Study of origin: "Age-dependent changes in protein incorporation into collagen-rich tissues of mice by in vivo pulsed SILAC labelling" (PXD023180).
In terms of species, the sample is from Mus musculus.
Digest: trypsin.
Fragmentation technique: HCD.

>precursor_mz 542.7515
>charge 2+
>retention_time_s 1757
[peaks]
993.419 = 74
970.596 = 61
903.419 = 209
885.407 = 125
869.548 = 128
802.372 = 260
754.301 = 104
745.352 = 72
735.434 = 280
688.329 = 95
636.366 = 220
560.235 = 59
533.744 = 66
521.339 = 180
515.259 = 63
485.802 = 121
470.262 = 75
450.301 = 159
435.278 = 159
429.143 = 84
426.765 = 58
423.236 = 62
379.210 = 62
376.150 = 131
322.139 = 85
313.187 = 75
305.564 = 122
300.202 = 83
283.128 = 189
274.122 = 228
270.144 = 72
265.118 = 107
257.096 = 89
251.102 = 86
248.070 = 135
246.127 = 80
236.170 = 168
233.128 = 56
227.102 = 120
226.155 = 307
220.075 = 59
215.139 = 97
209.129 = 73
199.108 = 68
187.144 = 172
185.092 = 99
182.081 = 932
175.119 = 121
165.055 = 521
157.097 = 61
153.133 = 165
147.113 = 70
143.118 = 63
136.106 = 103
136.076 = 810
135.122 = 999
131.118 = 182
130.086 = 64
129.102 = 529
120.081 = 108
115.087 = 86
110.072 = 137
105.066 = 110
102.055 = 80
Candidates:
1) KPSPYDGGTY (confidence 0.99)
Theoretical neutral mass: 1083.4873 Da; Precursor error: +1.1 ppm; Intensity explained: 35%; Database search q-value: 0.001; From protein: Myosin-binding protein C, slow-type (Mybpc1, A0A571BEN1); Protein positions: 1077-1086; Protein's organism: Mus musculus; Termini: one end was not made by the enzyme
Explained peaks: y1 = 182.081, immonium Y = 136.076, b2 = 226.155, b8 = 802.372, b9 = 903.419, y2 = 283.128, int(PYD) = 376.150, b9-H2O = 885.407, y2-H2O = 265.118, y7-H2O = 754.301, b6 = 688.329, y3-H2O = 322.139, b3 = 313.187, b2-NH3 = 209.129, b7 = 745.352, parent-H2O++ = 533.744, int(PSPYD) = 560.235